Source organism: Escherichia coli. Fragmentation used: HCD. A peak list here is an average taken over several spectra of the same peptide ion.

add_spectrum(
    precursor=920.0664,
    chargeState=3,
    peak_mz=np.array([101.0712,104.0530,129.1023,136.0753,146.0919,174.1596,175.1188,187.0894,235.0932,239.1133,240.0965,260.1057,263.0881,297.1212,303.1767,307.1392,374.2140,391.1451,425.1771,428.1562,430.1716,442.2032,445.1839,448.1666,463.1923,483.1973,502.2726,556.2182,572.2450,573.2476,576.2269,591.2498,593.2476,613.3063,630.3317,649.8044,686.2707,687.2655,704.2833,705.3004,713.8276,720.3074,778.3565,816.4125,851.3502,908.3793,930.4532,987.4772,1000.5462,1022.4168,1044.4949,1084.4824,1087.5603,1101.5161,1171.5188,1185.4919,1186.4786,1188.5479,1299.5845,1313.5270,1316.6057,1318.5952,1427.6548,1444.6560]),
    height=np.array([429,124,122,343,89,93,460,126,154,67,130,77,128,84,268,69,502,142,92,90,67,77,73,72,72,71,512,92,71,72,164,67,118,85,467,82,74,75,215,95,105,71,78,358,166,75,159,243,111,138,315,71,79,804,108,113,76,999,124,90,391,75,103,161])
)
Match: MMQGGAQFGGGYQ[Deamidated]QQSGGGNWQQAQR
Match confidence: 80%
Close rivals: MMQGGAQFGGGYQQ[Deamidated]QSGGGNWQQAQR (confidence 15%)
Peak identities for the leading candidate:
101.0712	imm Q
104.0530	imm M
136.0753	imm Y
175.1188	y(1)
235.0932	a(2)
260.1057	int MQ
263.0881	b(2)
303.1767	y(2)
374.2140	y(3)
391.1451	b(3)
448.1666	b(4)
502.2726	y(4)
576.2269	b(6)
613.3063	y(5)-NH3
630.3317	y(5)
649.8044	y(12)-H2O^2
686.2707	b(7)-H2O
704.2833	b(7)
713.8276	y(13)-H2O^2
778.3565	y(14)-H2O^2
816.4125	y(6)
851.3502	b(8)
908.3793	b(9)
930.4532	y(7)
987.4772	y(8)
1022.4168	b(11)
1044.4949	y(9)
1084.4824	y(10)-NH3
1101.5161	y(10)
1171.5188	y(11)-NH3
1188.5479	y(11)
1299.5845	y(12)-NH3
1316.6057	y(12)
1444.6560	y(13)